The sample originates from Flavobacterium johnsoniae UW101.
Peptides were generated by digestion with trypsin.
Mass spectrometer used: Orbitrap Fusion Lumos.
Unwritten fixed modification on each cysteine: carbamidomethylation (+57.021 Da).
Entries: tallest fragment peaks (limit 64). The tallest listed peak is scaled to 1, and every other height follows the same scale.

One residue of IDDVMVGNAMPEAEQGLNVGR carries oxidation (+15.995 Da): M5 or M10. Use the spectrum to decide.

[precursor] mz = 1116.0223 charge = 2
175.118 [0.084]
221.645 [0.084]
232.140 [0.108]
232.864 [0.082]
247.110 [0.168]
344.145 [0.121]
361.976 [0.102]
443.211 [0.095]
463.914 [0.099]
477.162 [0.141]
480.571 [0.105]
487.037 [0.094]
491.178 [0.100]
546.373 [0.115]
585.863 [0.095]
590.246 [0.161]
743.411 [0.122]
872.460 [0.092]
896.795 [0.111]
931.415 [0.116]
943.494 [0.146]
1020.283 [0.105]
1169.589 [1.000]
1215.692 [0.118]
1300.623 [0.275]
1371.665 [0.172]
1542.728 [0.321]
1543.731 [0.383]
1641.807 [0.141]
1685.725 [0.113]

Placement on M5 fits y12 at 1300.623, y13 at 1371.665 and y15 at 1542.728; placement on M10 does not. Modified at M5: IDDVM(+15.99)VGNAMPEAEQGLNVGR.

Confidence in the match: 99%
Fragment ions:
175.118 y1 +R
232.140 y2 +G
743.411 y7
872.460 y8 +E
943.494 y9 +A
1169.589 y11 +PE
1300.623 y12 +M
1371.665 y13 +A
1542.728 y15 +GN
1641.807 y16 +V
344.145 b3 +IDD
443.211 b4 +V
590.246 b5 +M(+15.99)
931.415 b9
247.110 internal VM(+15.99)
477.162 internal DDVM(+15.99)
1543.731 y15 M+1